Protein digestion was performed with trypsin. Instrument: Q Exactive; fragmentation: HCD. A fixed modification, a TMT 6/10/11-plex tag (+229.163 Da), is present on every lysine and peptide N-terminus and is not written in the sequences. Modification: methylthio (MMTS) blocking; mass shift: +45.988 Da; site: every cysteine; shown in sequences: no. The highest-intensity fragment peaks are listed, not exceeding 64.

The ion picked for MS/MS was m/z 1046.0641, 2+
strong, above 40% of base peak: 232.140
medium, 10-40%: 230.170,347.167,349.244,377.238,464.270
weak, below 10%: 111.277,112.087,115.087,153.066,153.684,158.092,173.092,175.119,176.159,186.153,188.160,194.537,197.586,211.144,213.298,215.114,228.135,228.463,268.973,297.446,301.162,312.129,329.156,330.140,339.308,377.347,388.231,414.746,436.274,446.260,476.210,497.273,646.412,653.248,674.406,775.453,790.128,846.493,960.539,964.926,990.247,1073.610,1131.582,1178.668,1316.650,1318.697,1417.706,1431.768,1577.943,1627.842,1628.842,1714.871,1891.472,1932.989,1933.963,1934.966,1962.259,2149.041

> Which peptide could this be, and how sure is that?
FSPLTANLMNLLAEN[+0.9840]GR
How sure: 99%
Runners-up: nothing close

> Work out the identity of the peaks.
112.087 imm(R-NH3), 158.092 y1-NH3, 173.092 int. TA, 175.119 y1, 211.144 int. PL, 215.114 y2-NH3, 228.135 int. NL, 230.170 tag ion, 232.140 y2, 329.156 y3-H2O, 330.140 y3-NH3, 347.167 y3, 349.244 a1, 377.238 b1, 436.274 a2, 446.260 b2-H2O, 464.270 b2, 476.210 y4, 497.273 int. PLTAN, 646.412 a4, 674.406 b4, 775.453 b5, 846.493 b6, 960.539 b7, 1073.610 b8, 1131.582 y10, 1316.650 y12, 1318.697 b10, 1417.706 y13, 1627.842 y15, 1628.842 y15 M+1, 1714.871 y16

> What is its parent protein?
ATP synthase peripheral stalk subunit OSCP, mitochondrial (ATP5PO, A0A5F9C153), residues 101 to 117 (not unique: other genes encoding it, 1).

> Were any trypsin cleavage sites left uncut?
None.

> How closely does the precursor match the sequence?
The expected m/z is 1046.0589, making the error +4.9 ppm.